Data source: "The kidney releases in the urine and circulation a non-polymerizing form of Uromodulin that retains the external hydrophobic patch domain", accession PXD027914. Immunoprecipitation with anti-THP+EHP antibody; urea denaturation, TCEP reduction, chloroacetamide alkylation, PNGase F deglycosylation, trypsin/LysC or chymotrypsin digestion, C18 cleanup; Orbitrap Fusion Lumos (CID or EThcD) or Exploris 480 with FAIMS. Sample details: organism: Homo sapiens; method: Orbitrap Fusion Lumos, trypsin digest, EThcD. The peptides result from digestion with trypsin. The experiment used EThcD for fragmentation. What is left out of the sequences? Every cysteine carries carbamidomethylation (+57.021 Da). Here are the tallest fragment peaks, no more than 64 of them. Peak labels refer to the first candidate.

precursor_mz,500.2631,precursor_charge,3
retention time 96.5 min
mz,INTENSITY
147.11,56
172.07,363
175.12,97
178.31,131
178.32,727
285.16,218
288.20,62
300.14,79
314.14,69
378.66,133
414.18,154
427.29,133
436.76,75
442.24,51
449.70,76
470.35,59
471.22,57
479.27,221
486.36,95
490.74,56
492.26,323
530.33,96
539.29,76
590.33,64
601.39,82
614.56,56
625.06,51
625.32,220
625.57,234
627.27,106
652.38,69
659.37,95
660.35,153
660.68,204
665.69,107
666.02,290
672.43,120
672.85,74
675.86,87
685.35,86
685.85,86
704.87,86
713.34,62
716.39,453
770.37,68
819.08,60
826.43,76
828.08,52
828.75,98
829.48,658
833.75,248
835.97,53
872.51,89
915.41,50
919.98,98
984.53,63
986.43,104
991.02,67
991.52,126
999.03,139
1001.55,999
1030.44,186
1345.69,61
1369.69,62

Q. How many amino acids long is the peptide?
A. It has 13 residues.

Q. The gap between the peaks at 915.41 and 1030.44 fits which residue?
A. The residue matching the gap of 115.03 is aspartate (D), residue mass 115.03.

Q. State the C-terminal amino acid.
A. That is lysine (K).

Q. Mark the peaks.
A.
y1+: 147.11
b5++: 314.14
b6++: 378.66
b7++: 414.18
y8++: 436.76
b8++: 449.70
z4+: 470.35
y4+: 486.36
y5+: 601.39
b5+: 627.27
y6+: 672.43
y12-NH3++: 672.85
c12++: 685.35
c12++ M+1: 685.85
y8+: 872.51
c8+: 915.41
c9+: 1030.44
z12+: 1345.69
c12+: 1369.69

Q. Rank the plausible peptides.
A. HM(+15.99)GWVEAADLIIK 0.98

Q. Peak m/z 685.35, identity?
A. m/z 685.35: c12++, the first 12 residues (HMGWVEAADLII), charge 2+.